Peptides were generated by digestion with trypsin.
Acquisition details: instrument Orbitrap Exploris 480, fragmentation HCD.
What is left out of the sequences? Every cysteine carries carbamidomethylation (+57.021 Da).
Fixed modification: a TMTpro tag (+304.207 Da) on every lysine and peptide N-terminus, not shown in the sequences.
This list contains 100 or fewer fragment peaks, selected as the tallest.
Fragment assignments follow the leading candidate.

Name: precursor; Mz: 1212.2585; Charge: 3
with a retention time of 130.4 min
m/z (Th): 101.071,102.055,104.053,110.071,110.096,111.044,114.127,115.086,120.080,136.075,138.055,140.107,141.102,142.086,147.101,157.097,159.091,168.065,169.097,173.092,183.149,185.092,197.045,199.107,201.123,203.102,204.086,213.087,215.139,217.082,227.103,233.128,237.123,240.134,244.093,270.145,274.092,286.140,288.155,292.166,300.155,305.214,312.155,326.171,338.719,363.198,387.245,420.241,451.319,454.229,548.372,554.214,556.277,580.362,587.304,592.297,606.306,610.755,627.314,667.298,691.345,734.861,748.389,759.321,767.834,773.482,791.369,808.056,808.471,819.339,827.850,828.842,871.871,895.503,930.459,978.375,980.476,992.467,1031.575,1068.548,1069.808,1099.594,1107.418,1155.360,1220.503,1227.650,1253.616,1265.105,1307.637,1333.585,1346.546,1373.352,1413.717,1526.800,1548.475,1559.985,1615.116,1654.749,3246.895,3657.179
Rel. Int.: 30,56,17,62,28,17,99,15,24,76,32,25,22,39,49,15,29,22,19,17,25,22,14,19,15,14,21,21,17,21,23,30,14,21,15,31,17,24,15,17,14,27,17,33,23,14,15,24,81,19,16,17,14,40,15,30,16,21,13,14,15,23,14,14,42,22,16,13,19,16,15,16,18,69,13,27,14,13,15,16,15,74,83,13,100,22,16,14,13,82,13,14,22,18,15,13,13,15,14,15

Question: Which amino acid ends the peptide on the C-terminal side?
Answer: K = lysine.

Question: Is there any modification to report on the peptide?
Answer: The answer is yes: phosphorylation on Y4.

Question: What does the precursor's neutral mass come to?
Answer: Using (m/z − 1.00728) × 3, the mass is 3633.754 Da.

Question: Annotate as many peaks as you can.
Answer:
101.071: imm Q
102.055: imm E
120.080: imm F
136.075: imm Y
270.145: int SSI-H2O
288.155: int SSI
300.155: int LDA
305.214: intact tag
420.241: b1
451.319: y1
580.362: y2
606.306: b3
808.471: y4
895.503: y5
978.375: b5
1099.594: y7
1107.418: b6
1220.503: b7
1227.650: y8
1333.585: b8
1413.717: y10
1526.800: y11

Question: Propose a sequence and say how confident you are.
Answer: DGEY(ph)EELLNSSSISSLLDAQGFSDLEK
Reliability: very strong, 99%
Other possibilities: none found

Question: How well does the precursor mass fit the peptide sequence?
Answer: Using the theoretical m/z of 1212.2563, one obtains an error of +1.8 ppm.